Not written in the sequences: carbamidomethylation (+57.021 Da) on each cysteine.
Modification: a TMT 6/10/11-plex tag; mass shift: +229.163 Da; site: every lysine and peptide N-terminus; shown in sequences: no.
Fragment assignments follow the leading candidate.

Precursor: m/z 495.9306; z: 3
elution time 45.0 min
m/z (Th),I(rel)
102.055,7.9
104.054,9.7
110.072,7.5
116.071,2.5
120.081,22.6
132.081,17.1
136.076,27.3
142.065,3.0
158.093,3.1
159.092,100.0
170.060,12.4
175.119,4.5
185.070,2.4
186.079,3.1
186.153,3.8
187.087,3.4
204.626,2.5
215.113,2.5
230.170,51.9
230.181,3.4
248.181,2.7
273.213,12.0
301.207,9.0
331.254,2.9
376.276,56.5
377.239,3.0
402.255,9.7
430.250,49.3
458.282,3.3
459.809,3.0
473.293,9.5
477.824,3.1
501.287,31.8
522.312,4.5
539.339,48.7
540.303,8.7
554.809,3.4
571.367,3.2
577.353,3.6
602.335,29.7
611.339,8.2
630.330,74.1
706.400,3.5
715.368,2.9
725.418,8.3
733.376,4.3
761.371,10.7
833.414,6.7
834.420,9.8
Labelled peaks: 102.055 (immonium E); 104.054 (immonium M); 136.076 (immonium Y); 159.092 (immonium W); 230.170 (whole tag); 273.213 (a1); 301.207 (b1); 376.276 (y1); 402.255 (a2); 430.250 (b2); 473.293 (a3); 501.287 (b3); 522.312 (y2-NH3); 539.339 (y2); 602.335 (a4); 630.330 (b4); 725.418 (y3); 733.376 (a5); 761.371 (b5)
Leading candidate: AEAEMWYK - 0.99
Modified residues: only the fixed ones | Precursor mass error: -2.7 ppm | Share of listed intensity explained: 77% | Bond coverage: 7 of 7 | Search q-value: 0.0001 | Species: Danio rerio | Observed mass: 1484.770 Da

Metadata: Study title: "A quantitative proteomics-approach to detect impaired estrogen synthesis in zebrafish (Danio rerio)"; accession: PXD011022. Sample source (organism): Danio rerio. Sample details: material: liver; time: 21 days exposure. Proteolysis was carried out with trypsin. Note that the instrument was Q Exactive.